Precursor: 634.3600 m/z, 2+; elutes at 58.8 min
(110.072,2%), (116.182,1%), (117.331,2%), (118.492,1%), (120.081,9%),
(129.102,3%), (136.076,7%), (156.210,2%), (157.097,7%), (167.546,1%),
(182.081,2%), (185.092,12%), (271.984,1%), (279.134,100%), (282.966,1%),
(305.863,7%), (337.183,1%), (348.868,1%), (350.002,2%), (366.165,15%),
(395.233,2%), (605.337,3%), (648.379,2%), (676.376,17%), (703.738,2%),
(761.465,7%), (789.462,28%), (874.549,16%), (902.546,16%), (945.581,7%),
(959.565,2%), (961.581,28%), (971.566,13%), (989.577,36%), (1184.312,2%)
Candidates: {"RYTIAALLSPY": 0.99}
Chemical formula: C60H94N14O16
Calculated mass: 1266.6972 Da
Precursor error: +6.5 ppm
Share of listed intensity explained: 87%
Source protein: Transthyretin (TTR, P02766)
Species: Homo sapiens
Observed mass: 1266.705 Da
Specificity: one end was not made by the enzyme
Order taken from the database: R1-A5
Peak assignments:
ion	m/z
Y immonium	136.08
internal-SP-28	157.10
y1	182.08
internal-SP	185.09
y2	279.13
y3	366.17
b7^2	395.23
b5	605.34
a6	648.38
b6	676.38
a7	761.47
b7	789.46
a8	874.55
b8	902.55
a9	961.58
b9-18	971.57
b9	989.58

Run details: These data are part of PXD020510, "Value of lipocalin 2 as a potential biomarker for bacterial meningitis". Species sampled: Homo sapiens. Sample conditions: material: cerebrospinal fluid. Proteins were cut into peptides with trypsin. The instrument was Q Exactive HF.